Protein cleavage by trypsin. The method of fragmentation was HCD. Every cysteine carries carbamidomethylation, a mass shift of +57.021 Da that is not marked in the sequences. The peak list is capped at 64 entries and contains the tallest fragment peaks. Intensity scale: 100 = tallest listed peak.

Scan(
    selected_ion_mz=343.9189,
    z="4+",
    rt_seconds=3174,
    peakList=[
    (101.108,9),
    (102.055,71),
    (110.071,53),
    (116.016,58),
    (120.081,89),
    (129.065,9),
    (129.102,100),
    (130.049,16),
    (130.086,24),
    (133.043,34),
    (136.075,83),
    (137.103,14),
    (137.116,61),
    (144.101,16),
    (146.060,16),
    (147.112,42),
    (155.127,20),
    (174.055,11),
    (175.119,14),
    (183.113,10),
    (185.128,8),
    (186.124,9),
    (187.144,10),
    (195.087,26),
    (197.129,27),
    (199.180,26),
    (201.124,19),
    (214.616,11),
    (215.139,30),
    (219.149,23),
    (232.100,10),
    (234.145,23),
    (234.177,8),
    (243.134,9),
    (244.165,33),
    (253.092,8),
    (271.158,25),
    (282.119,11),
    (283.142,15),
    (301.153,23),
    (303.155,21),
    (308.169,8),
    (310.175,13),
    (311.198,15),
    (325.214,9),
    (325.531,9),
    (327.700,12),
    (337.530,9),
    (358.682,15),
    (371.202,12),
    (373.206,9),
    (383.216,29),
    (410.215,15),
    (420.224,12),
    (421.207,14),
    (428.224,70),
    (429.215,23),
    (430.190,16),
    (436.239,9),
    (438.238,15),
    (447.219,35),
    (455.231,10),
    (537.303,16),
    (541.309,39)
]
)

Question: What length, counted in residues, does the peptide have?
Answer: 12 residues in total.

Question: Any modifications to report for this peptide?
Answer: Nope.

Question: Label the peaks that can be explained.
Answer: 101.108 [a1], 102.055 [imm(E)], 110.071 [imm(H)], 129.102 [y1-18], 130.086 [y1-17], 133.043 [imm(C(cam))], 147.112 [y1], 186.124 [b2], 214.616 [y4^2+], 234.145 [y2], 271.158 [y5^2+], 282.119 [internal GHS], 283.142 [b3-18], 301.153 [b3], 308.169 [internal LGH], 327.700 [y6^2+], 371.202 [y3], 383.216 [y7-18^2+], 410.215 [y4-18], 428.224 [y4], 430.190 [b4], 541.309 [y5]

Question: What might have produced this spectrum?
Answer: KGDECELLGHSK
Reliability: 99%

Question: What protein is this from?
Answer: Elongation factor Tu, mitochondrial (TUFM, P49411), residues 289 to 300.

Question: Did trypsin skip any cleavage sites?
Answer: The sequence shows 1: after K1.